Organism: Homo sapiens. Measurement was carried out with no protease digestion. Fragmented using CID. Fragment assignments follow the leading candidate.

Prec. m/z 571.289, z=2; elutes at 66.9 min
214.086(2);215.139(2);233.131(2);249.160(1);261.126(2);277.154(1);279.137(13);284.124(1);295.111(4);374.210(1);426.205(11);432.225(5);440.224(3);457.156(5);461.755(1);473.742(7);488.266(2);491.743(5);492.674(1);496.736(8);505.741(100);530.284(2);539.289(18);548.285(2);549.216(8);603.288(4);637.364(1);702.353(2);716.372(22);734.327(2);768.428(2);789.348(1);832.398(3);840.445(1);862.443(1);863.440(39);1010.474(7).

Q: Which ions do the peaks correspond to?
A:
b8++ 505.741
b7 863.440
b6 716.372
y4 539.289
y2 279.137
y3 426.205
b8-H2O++ 496.736
b8 1010.474
b7++ 432.225
b5 603.288
int. FM(ox) 295.111
b4 440.224
y2-CH4SO 215.139
y2-H2O 261.126
y5 702.353
int. PAD 284.124
int. YL-CO 249.160
int. YL 277.154

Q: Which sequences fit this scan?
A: RPADYLFM(ox)L - 0.99

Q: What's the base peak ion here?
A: Ion: b8++. m/z: 505.741. Corresponds to the first 8 residues (RPADYLFM), charge 2+.